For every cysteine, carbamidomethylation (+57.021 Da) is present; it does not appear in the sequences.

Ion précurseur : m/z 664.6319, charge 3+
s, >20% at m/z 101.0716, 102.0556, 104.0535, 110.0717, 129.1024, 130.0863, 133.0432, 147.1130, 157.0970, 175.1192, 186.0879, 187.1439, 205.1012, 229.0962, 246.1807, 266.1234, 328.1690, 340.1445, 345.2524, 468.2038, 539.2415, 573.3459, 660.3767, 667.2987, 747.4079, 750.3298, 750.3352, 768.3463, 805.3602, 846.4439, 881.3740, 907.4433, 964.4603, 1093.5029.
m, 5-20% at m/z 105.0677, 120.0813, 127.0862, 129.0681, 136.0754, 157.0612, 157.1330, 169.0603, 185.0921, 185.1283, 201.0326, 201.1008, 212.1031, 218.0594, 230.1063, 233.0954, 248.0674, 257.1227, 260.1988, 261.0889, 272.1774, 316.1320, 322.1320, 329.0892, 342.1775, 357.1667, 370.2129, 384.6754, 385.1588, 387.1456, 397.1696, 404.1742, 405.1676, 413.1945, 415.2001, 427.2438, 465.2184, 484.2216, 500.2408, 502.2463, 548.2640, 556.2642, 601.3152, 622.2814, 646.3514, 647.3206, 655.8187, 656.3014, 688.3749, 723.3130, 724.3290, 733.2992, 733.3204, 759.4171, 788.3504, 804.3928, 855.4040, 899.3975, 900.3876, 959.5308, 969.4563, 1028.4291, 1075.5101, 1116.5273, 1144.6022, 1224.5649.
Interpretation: AMHQAQTMEGCSSPMVVK (99%)
PTMs: only the fixed ones
Formula: C80H134N24O27S4
Monoisotopic mass: 1990.8733 Da
Precursor mass error: +0.3 ppm
Share of listed intensity explained: 61%
Bonds covered: 14 of 17
Assignments:
  101.07 Q immonium
  102.06 E immonium
  104.05 M immonium
  110.07 H immonium
  129.10 y1-H2O
  130.09 y1-NH3
  133.04 C(cam) immonium
  147.11 y1
  157.10 SP-CO internal
  185.09 SP internal
  205.10 TM-CO internal
  218.06 GC internal
  233.10 TM internal
  246.18 y2
  261.09 ME internal
  266.12 HQ internal
  316.13 SPM internal
  322.13 b3-H2O
  328.17 PMV internal
  340.14 b3
  345.25 y3
  384.68 b7++
  415.20 SPMV internal
  465.22 HQAQ internal
  468.20 b4
  539.24 b5
  573.35 y5
  660.38 y6
  667.30 b6
  747.41 y7
  750.34 b7-H2O
  768.35 b7
  881.37 b8-H2O
  907.44 y8
  964.46 y9
  1028.43 b9
  1093.50 y10

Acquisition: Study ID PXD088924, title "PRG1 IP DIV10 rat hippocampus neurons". The sample originates from Rattus norvegicus. Recorded for this sample: material: primary hippocampal neurons, immunoprecipitate; time: 10 days in vitro. The protein sample was treated with trypsin for digestion. Note that the instrument was Q Exactive HF-X. These are deconvoluted peaks, so an ion of higher charge, the precursor included, can appear at its 1+ m/z.